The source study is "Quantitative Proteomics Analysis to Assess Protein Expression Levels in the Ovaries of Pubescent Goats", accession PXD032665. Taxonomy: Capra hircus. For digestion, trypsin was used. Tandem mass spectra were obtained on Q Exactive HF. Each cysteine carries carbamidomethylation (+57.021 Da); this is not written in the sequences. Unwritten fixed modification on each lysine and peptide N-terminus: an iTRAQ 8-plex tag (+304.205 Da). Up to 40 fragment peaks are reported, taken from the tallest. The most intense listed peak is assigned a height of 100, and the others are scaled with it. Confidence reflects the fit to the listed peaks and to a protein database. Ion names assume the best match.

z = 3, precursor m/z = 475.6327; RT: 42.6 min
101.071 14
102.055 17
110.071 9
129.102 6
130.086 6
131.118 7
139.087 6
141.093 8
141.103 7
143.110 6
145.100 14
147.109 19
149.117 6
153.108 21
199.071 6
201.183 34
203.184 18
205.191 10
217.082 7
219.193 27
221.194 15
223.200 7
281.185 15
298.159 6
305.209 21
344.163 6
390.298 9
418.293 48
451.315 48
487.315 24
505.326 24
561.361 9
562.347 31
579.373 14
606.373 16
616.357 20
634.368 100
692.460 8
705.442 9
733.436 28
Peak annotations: 101.071 -> imm Q, 102.055 -> imm E, 199.071 -> int SE-18, 217.082 -> int SE, 305.209 -> intact tag, 390.298 -> a_1, 418.293 -> b_1, 451.315 -> y_1, 487.315 -> b_2-18, 505.326 -> b_2, 561.361 -> y_2-18, 562.347 -> y_2-17, 579.373 -> y_2, 606.373 -> a_3, 616.357 -> b_3-18, 634.368 -> b_3, 692.460 -> y_3, 705.442 -> a_4, 733.436 -> b_4
Best match: ISEVLQK (secure)
Modifications: only the fixed ones | Calculated monoisotopic mass: 1423.8860 Da | Explained intensity: 64% | Bonds covered: 6 of 6 | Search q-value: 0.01 | Stretches of unproven order: none